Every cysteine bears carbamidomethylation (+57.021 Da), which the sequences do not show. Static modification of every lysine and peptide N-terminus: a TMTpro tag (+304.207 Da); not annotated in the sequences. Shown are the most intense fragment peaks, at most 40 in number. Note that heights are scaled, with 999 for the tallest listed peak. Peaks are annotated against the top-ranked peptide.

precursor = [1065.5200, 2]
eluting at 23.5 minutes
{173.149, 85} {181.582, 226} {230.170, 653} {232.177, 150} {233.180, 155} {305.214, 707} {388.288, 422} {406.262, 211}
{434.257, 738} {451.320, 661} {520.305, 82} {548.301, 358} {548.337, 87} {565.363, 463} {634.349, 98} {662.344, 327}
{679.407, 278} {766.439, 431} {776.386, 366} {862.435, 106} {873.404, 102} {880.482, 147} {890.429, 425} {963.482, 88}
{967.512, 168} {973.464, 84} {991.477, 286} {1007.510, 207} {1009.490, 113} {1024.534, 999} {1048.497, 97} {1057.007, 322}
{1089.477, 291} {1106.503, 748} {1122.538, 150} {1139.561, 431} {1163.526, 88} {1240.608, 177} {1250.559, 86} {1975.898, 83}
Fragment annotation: 451.32 -> y(1), 565.36 -> y(2), 679.41 -> y(3), 766.44 -> y(4), 880.48 -> y(5), 967.51 -> y(6), 1024.53 -> y(7), 1139.56 -> y(8), 1240.61 -> y(9), 434.26 -> b(1), 548.30 -> b(2), 662.34 -> b(3), 776.39 -> b(4), 890.43 -> b(5), 991.48 -> b(6), 1106.50 -> b(7), 1163.53 -> b(8), 1250.56 -> b(9), 548.34 -> y(2)-NH3, 1007.51 -> y(7)-NH3, 1122.54 -> y(8)-NH3, 873.40 -> b(5)-NH3, 973.46 -> b(6)-H2O, 1089.48 -> b(7)-NH3, 406.26 -> a(1), 520.31 -> a(2), 634.35 -> a(3), 862.44 -> a(5), 963.48 -> a(6), 1057.01 -> prec-NH3++, 305.21 -> cleaved tag
Best match: ENNNNTN[+0.9840]GSNSNNK (0.99)
Modified residues: deamidation on N7
Error: +1.1 ppm
Bonds covered: 13 of 13
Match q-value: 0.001
Source protein: KHDC4/BBP-like KH-domain type I domain-containing protein (PF3D7_0510100, Q8I403)
Location: 470-483
Taxon: Plasmodium falciparum
Neutral mass: 2129.025 Da
Order taken from the database: none

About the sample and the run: The sample is from Plasmodium falciparum 3D7. Sample conditions: strain: 3D7; material: schizonts; treatment: compound 2 for 2 h then washout for 15 min; extract: phosphopeptides (SMOAC TiO2 and Fe-NTA), high pH reversed-phase fraction; tmt mix: PKG-GFP control, pkg T695A and pkg T695E lines (rapamycin treated), 3 biological x 2 technical replicates; fraction: 4. The protease here was trypsin. How were the spectra acquired? On Orbitrap Eclipse, using HCD.